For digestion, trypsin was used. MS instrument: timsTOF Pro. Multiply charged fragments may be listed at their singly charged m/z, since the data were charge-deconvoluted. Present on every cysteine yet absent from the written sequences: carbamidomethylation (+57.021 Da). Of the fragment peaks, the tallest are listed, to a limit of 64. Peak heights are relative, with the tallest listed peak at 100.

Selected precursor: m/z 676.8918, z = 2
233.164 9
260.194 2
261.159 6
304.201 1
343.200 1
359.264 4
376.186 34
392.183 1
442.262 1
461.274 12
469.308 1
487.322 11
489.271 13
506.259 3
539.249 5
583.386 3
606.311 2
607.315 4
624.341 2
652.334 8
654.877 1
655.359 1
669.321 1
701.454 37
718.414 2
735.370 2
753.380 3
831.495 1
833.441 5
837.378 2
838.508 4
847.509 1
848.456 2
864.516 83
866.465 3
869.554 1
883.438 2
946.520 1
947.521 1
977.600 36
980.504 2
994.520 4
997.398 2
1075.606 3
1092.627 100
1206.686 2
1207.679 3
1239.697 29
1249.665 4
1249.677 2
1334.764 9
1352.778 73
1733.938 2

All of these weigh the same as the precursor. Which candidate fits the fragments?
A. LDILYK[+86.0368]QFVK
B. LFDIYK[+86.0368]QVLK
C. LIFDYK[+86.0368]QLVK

It is B, LFDIYK[+86.0368]QVLK. Totals of matched b and y ions: 2 for A, 14 for B and 10 for C.

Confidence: 0.90
Peak identities:
y2	260.194
y3	359.264
y4	487.322
y5	701.454
y6	864.516
y7	977.600
y8	1092.627
y9	1239.697
b2	261.159
b3	376.186
b4	489.271
b5	652.334
b6	866.465
b7	994.520
y8-NH3	1075.606
b6-H2O	848.456
a2	233.164
a4	461.274
a5	624.341
precursor	1352.778
internal-DIY	392.183
internal-K[+86.0368]QV	442.262
internal-YK[+86.0368]Q	506.259
internal-FDIY	539.249
internal-DIYK[+86.0368]	606.311